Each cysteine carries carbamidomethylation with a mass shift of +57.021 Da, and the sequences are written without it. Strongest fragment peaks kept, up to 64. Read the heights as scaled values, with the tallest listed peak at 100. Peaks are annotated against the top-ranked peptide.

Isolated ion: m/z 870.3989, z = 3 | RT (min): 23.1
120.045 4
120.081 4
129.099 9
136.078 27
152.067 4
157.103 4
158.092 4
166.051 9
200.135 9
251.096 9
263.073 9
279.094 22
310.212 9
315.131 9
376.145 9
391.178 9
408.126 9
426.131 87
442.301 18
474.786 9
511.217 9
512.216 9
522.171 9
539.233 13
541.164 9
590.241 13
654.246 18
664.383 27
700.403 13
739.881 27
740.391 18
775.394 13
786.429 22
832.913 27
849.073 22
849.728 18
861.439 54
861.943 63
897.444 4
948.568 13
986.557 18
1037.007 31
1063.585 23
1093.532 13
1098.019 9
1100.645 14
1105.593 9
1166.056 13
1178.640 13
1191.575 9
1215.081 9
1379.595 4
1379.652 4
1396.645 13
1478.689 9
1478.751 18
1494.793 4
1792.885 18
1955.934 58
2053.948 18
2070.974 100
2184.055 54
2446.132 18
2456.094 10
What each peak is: 120.081: F immonium, 136.078: Y immonium, 158.092: y1-NH3, 279.094: b2, 315.131: internal-QDA, 408.126: b3-H2O, 426.131: b3, 474.786: y8++, 590.241: b5-CH4SO, 654.246: b5, 664.383: y5, 739.881: y13++, 775.394: y14++, 832.913: y15++, 948.568: y8, 1063.585: y9, 1166.056: y20++, 1478.751: y13, 1792.885: y16, 1955.934: y17, 2053.948: y18-NH3, 2070.974: y18, 2184.055: y19, 2446.132: y21
Best hit: YDM[Oxidation]IDYQDASNVDDKGVQFTIR (confidence 99%)
Mods: oxidation on M3
Elemental formula: C112H169N29O41S
Monoisotopic mass: 2608.1751 Da
Backbone bonds with an ion: 12 of 21

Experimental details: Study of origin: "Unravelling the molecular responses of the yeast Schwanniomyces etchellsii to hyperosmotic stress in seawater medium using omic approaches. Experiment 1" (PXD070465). Sample conditions: organism: Schwanniomyces etchellsii; strain: CECT 11406; material: yeast cells. Proteins were digested with trypsin. The instrument was TripleTOF 6600+.